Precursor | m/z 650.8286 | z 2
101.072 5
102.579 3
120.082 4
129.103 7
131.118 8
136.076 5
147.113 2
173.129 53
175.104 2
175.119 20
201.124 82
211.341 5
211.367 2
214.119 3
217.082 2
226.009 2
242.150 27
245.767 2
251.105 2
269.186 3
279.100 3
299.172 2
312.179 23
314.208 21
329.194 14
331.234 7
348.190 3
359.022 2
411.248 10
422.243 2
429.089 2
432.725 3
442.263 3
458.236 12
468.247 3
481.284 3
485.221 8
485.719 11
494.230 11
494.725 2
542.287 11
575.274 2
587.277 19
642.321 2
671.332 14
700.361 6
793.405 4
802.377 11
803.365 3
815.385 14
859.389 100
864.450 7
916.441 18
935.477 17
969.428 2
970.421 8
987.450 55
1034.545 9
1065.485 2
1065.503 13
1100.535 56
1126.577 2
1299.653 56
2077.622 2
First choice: SLLQGMEMVHR (99%)
PTMs: none | Formula: C54H93N17O16S2 | Monoisotopic mass: 1299.6428 Da | Mass error: -0.1 ppm | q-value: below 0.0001 | From protein: Protein GrpE (grpE, P15874) | Organism: Bacillus subtilis
Peak identities: Q immonium 101.072; a2 173.129; y1 175.119; b2 201.124; LQ internal 242.150; LQG internal 299.172; y2 312.179; b3 314.208; y3 411.248; b4 442.263; y8-H2O²⁺ 485.221; y8-NH3²⁺ 485.719; y8²⁺ 494.230; y4 542.287; p-NH3²⁺ 642.321; y5 671.332; y6 802.377; y7 859.389; y8-NH3 970.421; y8 987.450; y9 1100.535

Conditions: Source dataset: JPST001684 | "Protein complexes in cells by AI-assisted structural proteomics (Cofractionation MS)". Source organism: Bacillus subtilis subsp. subtilis str. 168. Sample details: strain: 168. Digestion protease: trypsin. Acquired on Q Exactive.